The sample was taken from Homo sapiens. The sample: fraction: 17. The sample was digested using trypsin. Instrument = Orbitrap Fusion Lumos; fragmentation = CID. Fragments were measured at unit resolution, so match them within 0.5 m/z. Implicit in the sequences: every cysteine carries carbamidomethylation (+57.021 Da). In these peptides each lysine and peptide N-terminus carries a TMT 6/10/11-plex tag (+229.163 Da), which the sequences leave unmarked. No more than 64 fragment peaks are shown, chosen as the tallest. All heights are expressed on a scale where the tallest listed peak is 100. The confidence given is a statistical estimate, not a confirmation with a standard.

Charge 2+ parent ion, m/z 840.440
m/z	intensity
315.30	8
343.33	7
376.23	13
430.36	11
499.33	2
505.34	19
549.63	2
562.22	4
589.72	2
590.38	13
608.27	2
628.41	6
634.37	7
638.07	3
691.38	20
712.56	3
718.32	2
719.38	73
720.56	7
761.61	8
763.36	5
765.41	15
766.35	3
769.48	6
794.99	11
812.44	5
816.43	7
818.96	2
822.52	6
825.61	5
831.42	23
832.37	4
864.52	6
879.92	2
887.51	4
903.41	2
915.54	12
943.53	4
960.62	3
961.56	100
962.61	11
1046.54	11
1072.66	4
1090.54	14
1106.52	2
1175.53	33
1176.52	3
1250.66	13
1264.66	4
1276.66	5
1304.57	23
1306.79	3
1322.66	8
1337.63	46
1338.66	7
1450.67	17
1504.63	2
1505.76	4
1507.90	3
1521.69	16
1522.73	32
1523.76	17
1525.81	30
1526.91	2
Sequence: LSCEPVMEEK 0.99
Elemental formula: C66[13C]8H124N14[15N]2O23S2
Intensity explained: 70%
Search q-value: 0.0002
From protein: Cdc42 effector protein 3 (CDC42EP3, Q9UKI2)
Protein's organism: Homo sapiens
Observed mass: 1678.865 Da
Assignments: a1 315.30, b1 343.33, y1 376.23, b2 430.36, y2 505.34, b3 590.38, y3 634.37, a4 691.38, b4 719.38, b4 13C 720.56, y4 765.41, y4 13C 766.35, b5 816.43, precursor-H2O++ 831.42, y5 864.52, a6 887.51, b6 915.54, y6-H2O 943.53, y6 961.56, y6 13C 962.61, b7 1046.54, y7-H2O 1072.66, y7 1090.54, b8 1175.53, b8 13C 1176.52, y8 1250.66, a9 1276.66, b9 1304.57, y9 1337.63, y9 13C 1338.66